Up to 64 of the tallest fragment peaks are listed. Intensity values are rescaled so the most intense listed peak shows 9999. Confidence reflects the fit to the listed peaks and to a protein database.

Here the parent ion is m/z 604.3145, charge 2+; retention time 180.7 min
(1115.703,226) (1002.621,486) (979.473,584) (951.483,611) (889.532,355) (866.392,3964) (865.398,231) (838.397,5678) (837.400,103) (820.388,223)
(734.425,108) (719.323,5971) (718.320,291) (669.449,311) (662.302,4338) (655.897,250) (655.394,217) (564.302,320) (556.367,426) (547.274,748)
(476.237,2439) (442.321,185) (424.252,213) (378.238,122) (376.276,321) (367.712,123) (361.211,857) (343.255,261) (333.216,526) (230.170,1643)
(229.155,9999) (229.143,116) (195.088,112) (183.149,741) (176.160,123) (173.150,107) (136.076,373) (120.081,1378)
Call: [+229.1629]-MDADGFLPI
Probability: 99%
Other candidates: none close
Mods: a TMT 6/10/11-plex tag on the N-terminus
Molecular formula: C52[13C]4H87N10[15N]O16S
Theoretical neutral mass: 1206.6158 Da
Precursor mass error: -1.1 ppm
From protein: La-related protein 1 (LARP1, Q6PKG0)
Organism: Homo sapiens
Measured neutral mass: 1206.614 Da
Cleavage: one end was not made by the enzyme
Order taken from the database: P8-I9
Ions assigned: 229.16: y2 | 361.21: b1 | 476.24: b2 | 547.27: b3 | 662.30: b4 | 719.32: b5 | 866.39: b6 | 979.47: b7 | 333.22: a1 | 838.40: a6 | 951.48: a7 | 120.08: imm F | 230.17: tag ion

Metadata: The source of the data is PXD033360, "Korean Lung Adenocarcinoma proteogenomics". The sample originates from Homo sapiens. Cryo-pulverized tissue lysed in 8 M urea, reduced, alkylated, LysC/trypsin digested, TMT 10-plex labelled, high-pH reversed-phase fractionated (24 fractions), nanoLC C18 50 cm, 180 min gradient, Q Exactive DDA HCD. The peptides result from digestion with trypsin. Instrument and fragmentation method: Q Exactive, HCD.